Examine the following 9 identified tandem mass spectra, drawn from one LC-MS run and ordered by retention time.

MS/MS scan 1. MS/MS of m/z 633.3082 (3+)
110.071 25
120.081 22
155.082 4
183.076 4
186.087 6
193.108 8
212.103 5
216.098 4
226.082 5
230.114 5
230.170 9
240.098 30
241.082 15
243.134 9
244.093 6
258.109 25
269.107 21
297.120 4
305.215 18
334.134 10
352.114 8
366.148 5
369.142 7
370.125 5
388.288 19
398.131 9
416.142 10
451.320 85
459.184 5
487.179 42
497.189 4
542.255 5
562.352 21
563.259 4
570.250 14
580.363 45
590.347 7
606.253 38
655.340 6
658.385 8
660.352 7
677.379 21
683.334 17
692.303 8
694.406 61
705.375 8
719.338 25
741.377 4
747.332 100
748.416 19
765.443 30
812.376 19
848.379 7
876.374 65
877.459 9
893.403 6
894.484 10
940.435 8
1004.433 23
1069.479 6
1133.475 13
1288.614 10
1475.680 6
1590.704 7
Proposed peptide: HMM[Oxidation]AFIEQEANEK[TMTpro] - 98%
Formula: C75[13C]7H129N19[15N]2O26S2 | Cleavages seen: 10 of 12
Annotation: 110.071 Imm-H, 120.081 Imm-F, 186.087 internal AN, 230.114 internal EQ-CO, 240.098 internal EQ-H2O, 243.134 internal IE, 244.093 b4++, 258.109 internal EQ, 269.107 b2, 305.215 cleaved tag, 366.148 internal M[Oxidation]AF, 398.131 b3-H2O, 416.142 b3, 451.320 y1, 459.184 a4, 487.179 b4, 497.189 internal MM[Oxidation]AF, 562.352 y2-H2O, 570.250 b5-CH4SO, 580.363 y2, 677.379 y3-NH3, 683.334 b6-CH4SO, 694.406 y3, 719.338 a6, 747.332 b6, 748.416 y4-NH3, 765.443 y4, 812.376 b7-CH4SO, 848.379 a7, 876.374 b7, 877.459 y5-NH3, 894.484 y5, 940.435 b8-CH4SO, 1004.433 b8, 1069.479 b9-CH4SO, 1133.475 b9

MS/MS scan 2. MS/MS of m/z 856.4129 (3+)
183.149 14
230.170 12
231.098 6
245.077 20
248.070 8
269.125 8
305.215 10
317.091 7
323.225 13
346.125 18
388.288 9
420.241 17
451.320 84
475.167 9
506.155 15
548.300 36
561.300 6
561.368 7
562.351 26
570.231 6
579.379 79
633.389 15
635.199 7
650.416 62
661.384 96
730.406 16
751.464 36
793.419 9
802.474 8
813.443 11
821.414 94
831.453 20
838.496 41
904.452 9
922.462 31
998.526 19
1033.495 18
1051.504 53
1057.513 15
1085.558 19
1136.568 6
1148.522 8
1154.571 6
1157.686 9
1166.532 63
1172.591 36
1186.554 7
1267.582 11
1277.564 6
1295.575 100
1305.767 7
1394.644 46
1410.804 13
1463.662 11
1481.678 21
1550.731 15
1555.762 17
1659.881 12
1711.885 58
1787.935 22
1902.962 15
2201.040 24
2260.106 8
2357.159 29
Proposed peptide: [TMTpro]-DQLC[Carbamidomethyl]TEDEVSSC[Carbamidomethyl]STAQK[TMTpro] selected as M+1 - 99%
Formula: C91[13C]14H174N24[15N]4O41S2 | Cleavages seen: 16 of 16
Annotation: 231.098 internal TE, 245.077 internal ED, 248.070 internal SC[Carbamidomethyl], 305.215 cleaved tag, 346.125 internal TED, 420.241 b1, 451.320 y1, 475.167 internal TEDE, 506.155 internal C[Carbamidomethyl]TED, 548.300 b2, 561.368 y2-H2O, 562.351 y2-NH3, 579.379 y2, 633.389 a3, 650.416 y3, 661.384 b3, 751.464 y4, 793.419 a4, 821.414 b4, 838.496 y5, 904.452 b5-H2O, 922.462 b5, 998.526 y6, 1033.495 b6-H2O, 1051.504 b6, 1085.558 y7, 1148.522 b7-H2O, 1154.571 y8-H2O, 1166.532 b7, 1172.591 y8, 1267.582 a8, 1277.564 b8-H2O, 1295.575 b8, 1394.644 b9, 1463.662 b10-H2O, 1481.678 b10

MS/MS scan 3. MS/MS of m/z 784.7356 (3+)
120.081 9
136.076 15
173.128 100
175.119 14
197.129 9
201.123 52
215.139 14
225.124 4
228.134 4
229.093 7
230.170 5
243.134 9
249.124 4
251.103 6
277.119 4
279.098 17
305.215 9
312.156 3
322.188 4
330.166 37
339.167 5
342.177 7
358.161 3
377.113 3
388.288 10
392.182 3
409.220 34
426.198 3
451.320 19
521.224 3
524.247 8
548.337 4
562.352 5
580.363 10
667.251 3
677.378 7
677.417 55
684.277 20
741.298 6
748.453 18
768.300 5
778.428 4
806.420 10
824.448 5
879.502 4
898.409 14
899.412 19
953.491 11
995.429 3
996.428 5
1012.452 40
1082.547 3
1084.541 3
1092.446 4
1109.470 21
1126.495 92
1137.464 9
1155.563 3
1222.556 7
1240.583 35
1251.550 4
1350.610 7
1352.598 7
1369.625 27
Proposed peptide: YDIEFEDK[TMTpro]EMAPEK[TMTpro] - 99%
Formula: C93[13C]14H164N18[15N]4O34S | Cleavages seen: 7 of 13
Annotation: 120.081 Imm-F, 136.076 Imm-Y, 251.103 a2, 279.098 b2, 305.215 cleaved tag, 392.182 b3, 451.320 y1, 521.224 b4, 562.352 y2-H2O, 580.363 y2, 677.417 y3, 748.453 y4

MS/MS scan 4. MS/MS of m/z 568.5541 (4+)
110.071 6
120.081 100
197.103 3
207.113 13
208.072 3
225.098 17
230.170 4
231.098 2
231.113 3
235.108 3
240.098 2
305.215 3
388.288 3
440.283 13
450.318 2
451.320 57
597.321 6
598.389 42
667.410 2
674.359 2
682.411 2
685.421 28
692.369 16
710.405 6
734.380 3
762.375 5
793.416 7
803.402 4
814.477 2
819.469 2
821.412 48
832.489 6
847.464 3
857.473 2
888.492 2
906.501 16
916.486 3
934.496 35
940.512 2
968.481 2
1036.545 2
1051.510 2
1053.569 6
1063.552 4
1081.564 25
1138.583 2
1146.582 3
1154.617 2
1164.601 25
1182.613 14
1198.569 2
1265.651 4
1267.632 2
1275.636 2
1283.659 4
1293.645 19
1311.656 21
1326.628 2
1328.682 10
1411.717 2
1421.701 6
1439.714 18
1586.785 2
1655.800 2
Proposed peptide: [TMTpro]-SHYEIFTEQFSFK[TMTpro] - 98%
Formula: C95[13C]14H157N19[15N]4O29 | Cleavages seen: 10 of 12 | Specificity: one end was not made by the enzyme
Annotation: 110.071 Imm-H, 120.081 Imm-F, 207.113 internal FS-CO, 231.098 internal TE, 235.108 internal FS, 305.215 cleaved tag, 451.320 y1, 598.389 y2, 667.410 y3-H2O, 674.359 b3-H2O, 685.421 y3, 692.369 b3, 793.416 a4, 803.402 b4-H2O, 814.477 y4-H2O, 821.412 b4, 832.489 y4, 906.501 a5, 916.486 b5-H2O, 934.496 b5, 1053.569 a6, 1063.552 b6-H2O, 1081.564 b6, 1154.617 a7, 1164.601 b7-H2O, 1182.613 b7, 1283.659 a8, 1293.645 b8-H2O, 1311.656 b8, 1411.717 a9, 1421.701 b9-H2O, 1439.714 b9, 1586.785 b10, 1655.800 b11-H2O

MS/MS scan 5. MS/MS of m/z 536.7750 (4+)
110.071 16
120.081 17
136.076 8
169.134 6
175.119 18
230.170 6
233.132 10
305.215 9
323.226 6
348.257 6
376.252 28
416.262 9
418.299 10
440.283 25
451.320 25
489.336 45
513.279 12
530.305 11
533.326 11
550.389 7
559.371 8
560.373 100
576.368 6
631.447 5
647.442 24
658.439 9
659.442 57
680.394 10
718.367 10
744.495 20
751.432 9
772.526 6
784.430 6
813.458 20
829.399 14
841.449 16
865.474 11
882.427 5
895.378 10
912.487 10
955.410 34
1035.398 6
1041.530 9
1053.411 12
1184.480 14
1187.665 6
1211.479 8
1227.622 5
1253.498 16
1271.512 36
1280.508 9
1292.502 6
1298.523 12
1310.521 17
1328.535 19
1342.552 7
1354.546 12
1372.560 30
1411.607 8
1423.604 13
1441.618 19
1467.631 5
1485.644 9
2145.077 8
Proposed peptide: [TMTpro]-AIAVLTSGGDAQGMNAAVR with a calcium ion in place of two protons (+37.947 Da) (unlocalised) - 90%
Annotation: 175.119 y1, 305.215 cleaved tag, 348.257 a1, 376.252 b1, 416.262 y4, 489.336 b2, 513.279 y5-NH3, 530.305 y5, 560.373 b3, 631.447 a4, 659.442 b4, 718.367 y7, 772.526 b5, 829.399 y8-NH3, 1053.411 y10-NH3, 1184.480 y12, 1227.622 b10, 1253.498 y13-H2O, 1271.512 y13, 1354.546 y14-H2O, 1372.560 y14, 1467.631 y15-H2O, 1485.644 y15

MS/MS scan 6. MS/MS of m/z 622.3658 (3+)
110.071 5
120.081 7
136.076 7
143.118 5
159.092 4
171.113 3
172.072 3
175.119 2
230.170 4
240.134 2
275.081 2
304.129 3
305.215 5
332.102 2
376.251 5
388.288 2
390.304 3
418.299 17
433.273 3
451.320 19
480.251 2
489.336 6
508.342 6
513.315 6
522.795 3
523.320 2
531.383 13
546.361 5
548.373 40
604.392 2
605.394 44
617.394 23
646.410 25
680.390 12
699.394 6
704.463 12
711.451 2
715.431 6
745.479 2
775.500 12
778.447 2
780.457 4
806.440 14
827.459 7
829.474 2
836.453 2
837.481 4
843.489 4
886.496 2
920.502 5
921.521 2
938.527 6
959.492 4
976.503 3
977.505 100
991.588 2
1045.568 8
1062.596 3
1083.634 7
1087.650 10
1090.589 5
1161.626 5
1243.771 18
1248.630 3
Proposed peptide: [TMTpro]-ILDC[Carbamidomethyl]NGIAVGPK[TMTpro] - 99%
Formula: C70[13C]14H143N17[15N]4O23S | Cleavages seen: 10 of 11 | Specificity: one end was not made by the enzyme
Annotation: 143.118 internal GI-CO, 171.113 internal GI, 172.072 internal NG, 275.081 internal C[Carbamidomethyl]N, 305.215 cleaved tag, 332.102 internal C[Carbamidomethyl]NG, 390.304 a1, 418.299 b1, 451.320 y1, 531.383 b2, 548.373 y2, 605.394 y3, 646.410 b3, 704.463 y4, 775.500 y5, 778.447 a4, 806.440 b4, 959.492 b6-H2O, 977.505 b6, 1062.596 a7, 1090.589 b7, 1161.626 b8

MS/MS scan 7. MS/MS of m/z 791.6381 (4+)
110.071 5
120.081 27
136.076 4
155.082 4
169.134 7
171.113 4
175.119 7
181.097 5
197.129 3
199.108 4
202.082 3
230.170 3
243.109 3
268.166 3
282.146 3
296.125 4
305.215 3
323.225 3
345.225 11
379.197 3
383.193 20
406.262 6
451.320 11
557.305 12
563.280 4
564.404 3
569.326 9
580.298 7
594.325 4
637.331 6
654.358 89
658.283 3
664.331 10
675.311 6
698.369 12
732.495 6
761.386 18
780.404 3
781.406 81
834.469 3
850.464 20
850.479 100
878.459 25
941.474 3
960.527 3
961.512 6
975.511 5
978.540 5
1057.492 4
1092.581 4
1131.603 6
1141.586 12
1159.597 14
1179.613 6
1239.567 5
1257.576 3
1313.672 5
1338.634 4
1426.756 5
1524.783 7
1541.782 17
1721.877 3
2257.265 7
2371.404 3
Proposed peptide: [TMTpro]-TYET[Phospho]PPPSPGLDPTFSNQPVPPDAVR - 98%
Formula: C133[13C]7H213N32[15N]2O47P | Cleavages seen: 13 of 25
Annotation: 120.081 Imm-F, 136.076 Imm-Y, 155.082 internal PG, 169.134 internal PV-CO, 171.113 internal GL, 175.119 y1, 181.097 internal PT-H2O, 197.129 internal PV, 199.108 internal PT, 202.082 internal SN, 243.109 internal NQ, 268.166 internal PGL, 282.146 internal PPS, 305.215 cleaved tag, 345.225 y3, 379.197 internal PPPS, 383.193 internal PGLD, 406.262 b1, 557.305 y5, 569.326 b2, 637.331 y6-NH3, 654.358 y6, 675.311 internal PTFSNQ, 698.369 b3, 781.406 b4-H3PO4, 850.479 y8, 878.459 b5-H3PO4, 960.527 y9-H2O, 961.512 y9-NH3, 975.511 b6-H3PO4, 978.540 y9, 1092.581 y10, 1159.597 b8-H3PO4, 1179.613 y11, 1239.567 b8-H2O, 1257.576 b8, 1313.672 b10-H3PO4, 1426.756 b11-H3PO4, 1524.783 y14, 1541.782 b12-H3PO4

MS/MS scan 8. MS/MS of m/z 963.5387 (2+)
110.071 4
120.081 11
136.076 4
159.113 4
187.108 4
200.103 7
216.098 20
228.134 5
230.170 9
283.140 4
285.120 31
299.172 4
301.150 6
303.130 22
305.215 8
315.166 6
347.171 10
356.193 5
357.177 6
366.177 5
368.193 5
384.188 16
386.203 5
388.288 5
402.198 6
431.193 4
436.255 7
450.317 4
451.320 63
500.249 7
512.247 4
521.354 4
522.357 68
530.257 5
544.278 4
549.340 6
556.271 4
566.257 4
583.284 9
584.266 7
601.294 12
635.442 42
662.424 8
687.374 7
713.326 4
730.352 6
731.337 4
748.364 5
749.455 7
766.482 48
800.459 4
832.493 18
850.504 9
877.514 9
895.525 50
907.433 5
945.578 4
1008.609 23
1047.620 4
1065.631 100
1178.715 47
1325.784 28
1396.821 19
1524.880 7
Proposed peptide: TNSVQAFLGLEMLAK[TMTpro] - 99%
Formula: C80[13C]7H145N19[15N]2O25S | Cleavages seen: 13 of 14
Annotation: 120.081 Imm-F, 159.113 internal SV-CO, 187.108 internal SV, 200.103 internal QA, 216.098 b2, 228.134 internal VQ, 283.140 internal NSV-H2O, 285.120 b3-H2O, 299.172 internal VQA, 301.150 internal NSV, 303.130 b3, 305.215 cleaved tag, 315.166 internal SVQ, 347.171 internal QAF, 384.188 b4-H2O, 386.203 internal SVQA, 402.198 b4, 431.193 internal GLEM, 451.320 y1, 512.247 b5-H2O, 522.357 y2, 530.257 b5, 583.284 b6-H2O, 584.266 b6-NH3, 601.294 b6, 635.442 y3, 730.352 b7-H2O, 731.337 b7-NH3, 748.364 b7, 749.455 y4-NH3, 766.482 y4, 877.514 y5-H2O, 895.525 y5, 1008.609 y6, 1047.620 y7-H2O, 1065.631 y7, 1178.715 y8, 1325.784 y9, 1396.821 y10, 1524.880 y11

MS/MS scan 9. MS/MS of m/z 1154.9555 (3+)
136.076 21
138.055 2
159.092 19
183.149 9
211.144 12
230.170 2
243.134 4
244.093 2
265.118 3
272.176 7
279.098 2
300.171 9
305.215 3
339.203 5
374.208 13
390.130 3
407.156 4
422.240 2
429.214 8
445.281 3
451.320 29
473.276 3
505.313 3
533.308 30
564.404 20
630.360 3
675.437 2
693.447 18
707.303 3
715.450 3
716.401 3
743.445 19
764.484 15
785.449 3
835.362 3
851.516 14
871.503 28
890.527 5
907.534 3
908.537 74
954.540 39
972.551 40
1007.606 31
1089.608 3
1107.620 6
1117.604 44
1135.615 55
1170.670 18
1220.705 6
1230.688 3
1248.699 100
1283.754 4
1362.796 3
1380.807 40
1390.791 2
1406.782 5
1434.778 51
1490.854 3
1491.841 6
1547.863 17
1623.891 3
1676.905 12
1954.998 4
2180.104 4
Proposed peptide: [TMTpro]-PMPLQTYIWLEYDQPLYVGSAELK[TMTpro] - 99%
Formula: C151[13C]14H250N30[15N]4O44S | Cleavages seen: 22 of 23
Annotation: 136.076 Imm-Y, 159.092 Imm-W, 183.149 internal PL-CO, 211.144 internal PL, 243.134 internal LE, 244.093 internal DQ, 265.118 internal TY, 272.176 internal IW-CO, 279.098 internal YD, 300.171 internal IW, 305.215 cleaved tag, 339.203 internal PLQ, 374.208 internal PLY, 407.156 internal YDQ, 429.214 internal WLE, 451.320 y1, 473.276 internal PLYV, 505.313 a2, 533.308 b2, 564.404 y2, 630.360 b3, 675.437 y3-H2O, 693.447 y3, 715.450 a4, 716.401 internal PLQTYI, 743.445 b4, 764.484 y4, 851.516 y5, 871.503 b5, 890.527 y6-H2O, 908.537 y6, 954.540 b6-H2O, 972.551 b6, 1007.606 y7, 1107.620 a7, 1117.604 b7-H2O, 1135.615 b7, 1170.670 y8, 1220.705 a8, 1230.688 b8-H2O, 1248.699 b8, 1283.754 y9, 1362.796 y10-H2O, 1380.807 y10, 1406.782 a9, 1434.778 b9, 1490.854 y11-H2O, 1491.841 y11-NH3, 1547.863 b10, 1623.891 y12, 1676.905 b11, 1954.998 b13, 2180.104 b15

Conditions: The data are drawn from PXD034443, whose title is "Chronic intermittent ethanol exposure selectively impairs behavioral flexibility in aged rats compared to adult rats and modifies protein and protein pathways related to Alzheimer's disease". The sample was prepared from Rattus norvegicus. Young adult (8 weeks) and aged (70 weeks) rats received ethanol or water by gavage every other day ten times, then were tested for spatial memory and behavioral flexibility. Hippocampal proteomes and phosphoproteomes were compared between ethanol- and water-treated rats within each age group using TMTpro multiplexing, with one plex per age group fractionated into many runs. Hippocampus homogenized in 8 M urea/HEPES by sonication, reduced with TCEP, alkylated with iodoacetamide, trypsin digested; TMTpro labelled, fractionated, phosphopeptides enriched for phospho runs; analysed on Q Exactive HF. Sample conditions: material: hippocampus; time: young adult (8 weeks old at start); tmt mix: ethanol gavage and water gavage rats; fraction: 10. Enzymatic digestion was performed using trypsin. Analysis was carried out on Q Exactive HF.